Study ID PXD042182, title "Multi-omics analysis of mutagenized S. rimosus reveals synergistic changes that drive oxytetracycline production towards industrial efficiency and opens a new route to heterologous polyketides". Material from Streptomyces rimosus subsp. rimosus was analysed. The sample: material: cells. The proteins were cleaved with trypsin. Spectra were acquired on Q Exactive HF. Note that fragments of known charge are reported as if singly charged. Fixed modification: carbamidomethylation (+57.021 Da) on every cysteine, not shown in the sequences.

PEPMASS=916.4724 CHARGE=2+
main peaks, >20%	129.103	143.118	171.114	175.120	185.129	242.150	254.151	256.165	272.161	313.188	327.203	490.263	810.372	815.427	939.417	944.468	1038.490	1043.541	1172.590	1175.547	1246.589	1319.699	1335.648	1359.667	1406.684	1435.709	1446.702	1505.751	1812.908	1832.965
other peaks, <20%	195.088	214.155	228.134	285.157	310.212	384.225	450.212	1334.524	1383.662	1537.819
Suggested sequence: AIAAVAYEVEPLDSEVR - 99%
PTMs: none; Mass error: -3.3 ppm; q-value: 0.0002; Protein's organism: Streptomyces rimosus; Measured neutral mass: 1830.930 Da; Residues whose order the peaks leave open: A1-I2, P11-D13, S14-V16
Labelled peaks: 1335.65 y11, 1406.68 y12, 815.43 y7, 944.47 y8, 256.17 b3, 1043.54 y9, 327.20 b4, 490.26 y4, 175.12 y1, 1172.59 y10, 143.12 int(AV-CO), 242.15 int(AAV), 313.19 int(AAVA), 1505.75 y13, 185.13 b2, 171.11 int(AV)